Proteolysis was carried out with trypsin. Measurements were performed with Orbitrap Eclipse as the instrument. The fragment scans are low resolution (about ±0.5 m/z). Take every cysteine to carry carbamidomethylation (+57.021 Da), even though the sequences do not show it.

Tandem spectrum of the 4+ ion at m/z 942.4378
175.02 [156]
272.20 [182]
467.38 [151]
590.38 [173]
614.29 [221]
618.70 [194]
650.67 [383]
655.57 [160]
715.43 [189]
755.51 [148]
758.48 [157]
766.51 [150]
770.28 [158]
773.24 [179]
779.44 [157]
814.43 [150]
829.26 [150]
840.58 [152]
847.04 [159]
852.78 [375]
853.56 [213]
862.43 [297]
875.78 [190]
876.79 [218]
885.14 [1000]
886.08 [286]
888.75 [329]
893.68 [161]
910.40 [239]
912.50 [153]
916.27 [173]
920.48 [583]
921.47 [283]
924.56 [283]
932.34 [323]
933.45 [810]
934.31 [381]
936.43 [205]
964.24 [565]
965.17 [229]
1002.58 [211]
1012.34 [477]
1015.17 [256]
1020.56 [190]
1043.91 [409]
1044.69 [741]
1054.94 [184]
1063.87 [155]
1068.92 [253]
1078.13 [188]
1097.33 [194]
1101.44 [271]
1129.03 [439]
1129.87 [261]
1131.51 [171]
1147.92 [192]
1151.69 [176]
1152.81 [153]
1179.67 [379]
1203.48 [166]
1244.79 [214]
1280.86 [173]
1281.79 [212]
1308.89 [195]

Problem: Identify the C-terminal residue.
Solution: That is arginine (R).

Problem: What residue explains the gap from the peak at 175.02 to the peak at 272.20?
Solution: The peaks are 97.18 apart, matching proline (P) with residue mass 97.05.

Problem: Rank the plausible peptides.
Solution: RQEVTTFASMEETGLCSAPQEDM[Oxidation]RPPSAPFQPR (prob. 99%)

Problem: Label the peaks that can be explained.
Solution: 175.02: y1 +R; 272.20: y2 +P; 650.67: y11 2+; 885.14: y15 2+; 920.48: y16 2+ +A; 1043.91: y18 2+ +CS; 1129.03: y20 2+ +GL; 1179.67: y21 2+ +T; 1308.89: y23 2+ +EE; 614.29: b5; 862.43: b7 +TF; 933.45: b8 +A; 467.38: b8 2+; 1020.56: b9 +S; 1151.69: b10 +M; 924.56: b24 3+; 715.43: y6 or b6; 964.24: y17 2+ or b17 2+; 934.31: b8 13C

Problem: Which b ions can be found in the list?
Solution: b5, b7, b8, b9, b10 and b24.

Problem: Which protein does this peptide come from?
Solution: Alveolin domain containing intermediate filament IMC9 (TGRH88_045790, A0A7J6JZN4), residues 206 to 238.

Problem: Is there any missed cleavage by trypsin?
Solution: Missed cleavage count: 1; located after R1.